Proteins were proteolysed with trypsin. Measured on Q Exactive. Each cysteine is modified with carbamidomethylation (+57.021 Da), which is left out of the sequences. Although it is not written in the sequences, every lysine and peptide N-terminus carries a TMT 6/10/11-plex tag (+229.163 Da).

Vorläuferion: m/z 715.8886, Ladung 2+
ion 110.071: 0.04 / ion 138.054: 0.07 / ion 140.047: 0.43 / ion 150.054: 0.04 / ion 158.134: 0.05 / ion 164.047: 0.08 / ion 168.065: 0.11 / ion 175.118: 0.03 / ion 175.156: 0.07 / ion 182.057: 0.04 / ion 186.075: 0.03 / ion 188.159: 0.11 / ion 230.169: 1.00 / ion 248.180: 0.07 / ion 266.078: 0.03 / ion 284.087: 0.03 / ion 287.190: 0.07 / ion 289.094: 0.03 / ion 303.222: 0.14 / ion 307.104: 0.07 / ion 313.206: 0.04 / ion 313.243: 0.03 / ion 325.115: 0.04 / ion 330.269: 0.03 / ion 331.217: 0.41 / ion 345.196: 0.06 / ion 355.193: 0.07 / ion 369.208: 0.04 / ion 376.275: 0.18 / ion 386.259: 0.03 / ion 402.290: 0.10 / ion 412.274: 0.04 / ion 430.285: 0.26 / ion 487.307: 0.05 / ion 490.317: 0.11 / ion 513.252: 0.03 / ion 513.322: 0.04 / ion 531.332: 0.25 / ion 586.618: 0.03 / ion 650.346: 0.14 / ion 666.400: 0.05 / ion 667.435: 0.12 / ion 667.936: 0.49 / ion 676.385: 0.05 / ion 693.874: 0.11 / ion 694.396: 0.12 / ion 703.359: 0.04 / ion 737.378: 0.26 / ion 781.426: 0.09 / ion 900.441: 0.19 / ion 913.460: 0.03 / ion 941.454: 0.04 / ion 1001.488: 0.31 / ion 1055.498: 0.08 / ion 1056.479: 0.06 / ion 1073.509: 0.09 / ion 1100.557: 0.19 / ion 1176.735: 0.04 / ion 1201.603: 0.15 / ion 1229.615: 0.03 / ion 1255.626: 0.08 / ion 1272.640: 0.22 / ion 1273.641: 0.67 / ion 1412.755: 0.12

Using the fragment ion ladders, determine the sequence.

Precursor record: m/z 715.8886 | charge 2+ | neutral mass 1429.763 Da.

Beginning at water plus a proton (19.018), read the y ions from the C-terminus:
y1 376.275: +357.257 = K(+229.16)
y2 490.317: +114.042 = N
y3 650.346: +160.029 = C(+57.02)
y4 737.378: +87.032 = S
y5 900.441: +163.063 = Y
y6 1001.488: +101.047 = T
y7 1100.557: +99.069 = V
The last y ion falls 330.21 short of MH+, which corresponds to T with the terminal +229.16

In the b series, reading runs from the N-terminus and begins at a proton (1.007):
b1 331.217: +330.210 = T with the terminal +229.16
b2 430.285: +99.068 = V
b3 531.332: +101.047 = T
b4 694.396: +163.064 = Y
b5 781.426: +87.030 = S
b6 941.454: +160.028 = C(+57.02)
b7 1055.498: +114.044 = N
MH+ - H2O - last b ion: 357.26 = K(+229.16)

Result: TVTYSCNK, 1429.764 Da (calculated).

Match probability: 99%
Annotated peaks:
m/z 230.169: whole tag
m/z 303.222: a1+
m/z 331.217: b1+
m/z 376.275: y1+
m/z 402.290: a2+
m/z 412.274: b2-H2O+
m/z 430.285: b2+
m/z 490.317: y2+
m/z 513.322: b3-H2O+
m/z 531.332: b3+
m/z 650.346: y3+
m/z 666.400: a4+
m/z 676.385: b4-H2O+
m/z 694.396: b4+
m/z 737.378: y4+
m/z 781.426: b5+
m/z 900.441: y5+
m/z 913.460: a6+
m/z 941.454: b6+
m/z 1001.488: y6+
m/z 1055.498: b7+
m/z 1100.557: y7+